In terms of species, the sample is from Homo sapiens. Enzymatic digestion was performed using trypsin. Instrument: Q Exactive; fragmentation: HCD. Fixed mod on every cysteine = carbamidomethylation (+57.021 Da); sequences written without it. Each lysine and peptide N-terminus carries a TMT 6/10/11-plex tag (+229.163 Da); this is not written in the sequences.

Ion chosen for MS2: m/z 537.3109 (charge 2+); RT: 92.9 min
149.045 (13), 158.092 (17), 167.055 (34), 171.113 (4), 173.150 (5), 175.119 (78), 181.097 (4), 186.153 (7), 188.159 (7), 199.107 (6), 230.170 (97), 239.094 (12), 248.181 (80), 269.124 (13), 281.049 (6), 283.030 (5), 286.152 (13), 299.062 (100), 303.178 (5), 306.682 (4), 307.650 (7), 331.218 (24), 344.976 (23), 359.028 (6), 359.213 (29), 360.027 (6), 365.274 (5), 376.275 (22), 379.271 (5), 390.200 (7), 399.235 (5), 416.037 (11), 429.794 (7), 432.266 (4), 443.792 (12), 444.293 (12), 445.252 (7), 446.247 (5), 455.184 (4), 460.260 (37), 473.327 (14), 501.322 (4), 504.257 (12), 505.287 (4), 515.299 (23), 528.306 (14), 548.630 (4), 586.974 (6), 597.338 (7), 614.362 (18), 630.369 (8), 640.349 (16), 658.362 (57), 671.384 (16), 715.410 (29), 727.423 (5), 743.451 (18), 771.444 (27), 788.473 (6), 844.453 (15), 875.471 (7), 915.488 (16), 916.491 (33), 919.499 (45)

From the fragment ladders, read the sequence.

The precursor ion at m/z 537.3109 carries charge 2+, so its neutral mass is 1072.607 Da.

y series (read from the C-terminus; start 19.018, water plus a proton):
y1 175.119: +156.101 = R
y2 303.178: +128.059 = Q
y 614.362: +311.184 = an unread stretch
y 715.410: +101.048 = T
Subtract the last y ion from the whole peptide (MH+): 358.20 = E with the terminal +229.16

b series, reading in from the N-terminus, initial value a proton (1.007):
b1 359.213: +358.206 = E with the terminal +229.16
b2 460.260: +101.047 = T
b4 658.362: +198.102 = a gap (could be P + T, in either order)
b5 771.444: +113.082 = L/I
Step from the last b ion to MH+ less water: 284.16 = a gap (could be Q + R, in either order)

What the steps support is ET[gap 198.102]LQR; they leave the rest open. Leu and Ile weigh the same, so both are written L.

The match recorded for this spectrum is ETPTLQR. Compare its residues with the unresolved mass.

PT weighs 198.100, for the gap of 198.102.
The peptide's calculated mass is 1072.608 Da.

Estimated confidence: 0.90
Annotation: 158.092 y1-NH3+; 175.119 y1+; 230.170 tag ion; 286.152 y2-NH3+; 303.178 y2+; 331.218 a1+; 359.213 b1+; 399.235 y3-NH3+; 432.266 a2+; 460.260 b2+; 528.306 parent-H2O++; 597.338 y5-NH3+; 614.362 y5+; 630.369 a4+; 640.349 b4-H2O+; 658.362 b4+; 715.410 y6+; 743.451 a5+; 771.444 b5+